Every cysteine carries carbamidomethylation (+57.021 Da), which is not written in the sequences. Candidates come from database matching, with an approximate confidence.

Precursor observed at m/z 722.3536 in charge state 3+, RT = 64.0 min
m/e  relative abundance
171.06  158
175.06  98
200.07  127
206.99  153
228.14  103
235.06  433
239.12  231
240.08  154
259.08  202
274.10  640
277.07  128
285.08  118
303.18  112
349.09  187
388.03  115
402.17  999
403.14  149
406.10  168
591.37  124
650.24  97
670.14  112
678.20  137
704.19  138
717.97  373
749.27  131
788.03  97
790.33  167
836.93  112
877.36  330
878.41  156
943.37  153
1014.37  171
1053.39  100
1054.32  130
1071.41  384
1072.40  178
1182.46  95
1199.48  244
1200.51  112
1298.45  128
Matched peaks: 175.06: b3 2+ | 206.99: a2 | 235.06: b2 | 259.08: y4 2+ | 285.08: y2-H2O | 303.18: y2 | 349.09: b3 | 402.17: y3 | 403.14: y3 isotope | 591.37: y11-H2O 2+ | 650.24: y12 2+ | 788.03: y14 2+ | 790.33: y7 | 877.36: y8 | 878.41: y8 isotope | 1014.37: y9 | 1071.41: y10 | 1072.40: y10 isotope | 1182.46: y11-NH3 | 1199.48: y11 | 1200.51: y11 isotope | 1298.45: y12
Suggested sequence: M(ox)SNIEEFVQGHSSSVDVRK
ID confidence: very high
Modifications: oxidation on M1; Calculated monoisotopic mass: 2164.0219 Da; Error: +7.9 ppm; Intensity explained: 60%; Cleavages seen: 12 of 18; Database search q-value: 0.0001; Stretches of unproven order: M1-S2, I4-E5, E6-F7, S13-V15, R18-K19

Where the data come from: Species listed for the study: Vibrio cholerae O1 biovar El Tor str. N16961 and Vibrio phage ICP1_2006_E. Experimental condition: strain: ICP1_2006_Dha_E deltaCRISPR deltacas2-3; material: purified ICP1 virions; genotype: PLE-negative host; treatment: infection with ICP1_2006_Dha_E deltaCRISPR deltacas2-3 at MOI 2.5. The proteins had been digested by trypsin. Which instrument and fragmentation? Orbitrap Fusion Lumos and HCD. Fragments were measured at unit resolution, so match them within 0.5 m/z.